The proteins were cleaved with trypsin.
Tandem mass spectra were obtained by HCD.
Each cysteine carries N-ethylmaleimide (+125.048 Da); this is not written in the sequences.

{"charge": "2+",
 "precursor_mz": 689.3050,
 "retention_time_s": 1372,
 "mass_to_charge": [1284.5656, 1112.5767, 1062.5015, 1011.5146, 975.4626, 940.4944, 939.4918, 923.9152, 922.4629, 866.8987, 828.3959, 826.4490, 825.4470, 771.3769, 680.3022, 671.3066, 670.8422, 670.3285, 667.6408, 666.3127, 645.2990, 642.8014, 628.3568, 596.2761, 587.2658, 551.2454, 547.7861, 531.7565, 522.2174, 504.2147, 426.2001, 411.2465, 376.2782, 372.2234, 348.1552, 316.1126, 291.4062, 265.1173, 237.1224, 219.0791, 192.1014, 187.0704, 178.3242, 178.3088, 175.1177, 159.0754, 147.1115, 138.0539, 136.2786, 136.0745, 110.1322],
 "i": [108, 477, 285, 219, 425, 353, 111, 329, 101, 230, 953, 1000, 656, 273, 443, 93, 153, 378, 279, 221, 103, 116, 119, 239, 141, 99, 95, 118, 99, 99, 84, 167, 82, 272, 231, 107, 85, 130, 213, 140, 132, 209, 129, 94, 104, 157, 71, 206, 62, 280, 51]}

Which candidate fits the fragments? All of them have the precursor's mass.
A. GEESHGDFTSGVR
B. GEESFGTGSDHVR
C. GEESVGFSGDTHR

Best fit: B
Matches (b and y ions) = 7 for A, 11 for B and 7 for C.

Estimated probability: 99%
Marked peaks: 159.0754 a2, 175.1177 y1, 187.0704 b2, 316.1126 b3, 411.2465 y3, 531.7565 y10++, 587.2658 y11-H2O++, 596.2761 y11++, 670.3285 y6, 680.3022 p-H2O++, 771.3769 y7, 828.3959 y8, 975.4626 y9, 1062.5015 y10